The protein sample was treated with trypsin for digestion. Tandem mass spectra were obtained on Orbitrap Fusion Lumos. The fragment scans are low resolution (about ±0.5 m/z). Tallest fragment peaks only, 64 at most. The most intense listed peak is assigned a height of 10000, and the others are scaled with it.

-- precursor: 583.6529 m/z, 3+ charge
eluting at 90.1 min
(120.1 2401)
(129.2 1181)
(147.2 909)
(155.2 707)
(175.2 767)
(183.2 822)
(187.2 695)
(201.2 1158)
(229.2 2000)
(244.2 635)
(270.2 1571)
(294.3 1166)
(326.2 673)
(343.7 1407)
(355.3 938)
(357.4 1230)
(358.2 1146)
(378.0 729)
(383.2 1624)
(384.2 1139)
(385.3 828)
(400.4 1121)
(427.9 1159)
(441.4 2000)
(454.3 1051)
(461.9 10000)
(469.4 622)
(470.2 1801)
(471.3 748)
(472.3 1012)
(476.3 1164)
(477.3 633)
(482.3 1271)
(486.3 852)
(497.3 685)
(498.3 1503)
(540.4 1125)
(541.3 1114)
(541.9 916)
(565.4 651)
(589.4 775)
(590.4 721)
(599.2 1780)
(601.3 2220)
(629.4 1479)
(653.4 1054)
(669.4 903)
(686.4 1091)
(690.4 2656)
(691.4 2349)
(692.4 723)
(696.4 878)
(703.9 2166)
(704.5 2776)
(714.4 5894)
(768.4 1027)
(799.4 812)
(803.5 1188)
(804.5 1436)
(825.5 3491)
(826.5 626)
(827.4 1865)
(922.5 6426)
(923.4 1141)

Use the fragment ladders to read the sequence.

The neutral mass of the precursor (m/z 583.6529, 3+) is 1747.937 Da.

From the C-terminus, the y series, with water plus one proton (19.018) as its origin:
y1 147.2: +128.2 = K/Q
y2 294.3: +147.1 = F
y3 441.4: +147.1 = F
y4 540.4: +99.0 = V
y5 653.4: +113.0 = L/I
y6 768.4: +115.0 = D
y7 825.5: +57.1 = G
y8 922.5: +97.0 = P
Gap from the last y ion to MH+: 826.4 = an unread stretch

Reading the b ions from the N-terminus, with a proton (1.007) as the start:
b2 229.2: +228.2 = a gap that could be D + L/I, or E + V, or M + P, or N + N
b4 472.3: +243.1 = a gap that could be D + K/Q, or E + N, or G + W, or R + S
b5 601.3: +129.0 = E
b6 714.4: +113.1 = L/I
b7 827.4: +113.0 = L/I

Together the steps give {228.2}{243.1}ELLPGDLVFF(K/Q), with each open stretch written as its mass. Any L could be I.

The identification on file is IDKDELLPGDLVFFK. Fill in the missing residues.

Gap 228.2 -> ID (228.111)
Gap 243.1 -> KD (243.122)
The whole peptide comes to 1747.940 Da, against 1747.937 measured.

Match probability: 0.99
What each peak is: y1 (147.2); y2 (294.3); y3 (441.4); y4 (540.4); y5 (653.4); y6 (768.4); y7 (825.5); y8 (922.5); y8^2+ (461.9); b2 (229.2); b4 (472.3); b5 (601.3); b6 (714.4); b7 (827.4); b6-H2O (696.4); b9-H2O^2+ (482.3); a2 (201.2); a6 (686.4); immonium F (120.1); y7 isotope (826.5); y8 isotope (923.4)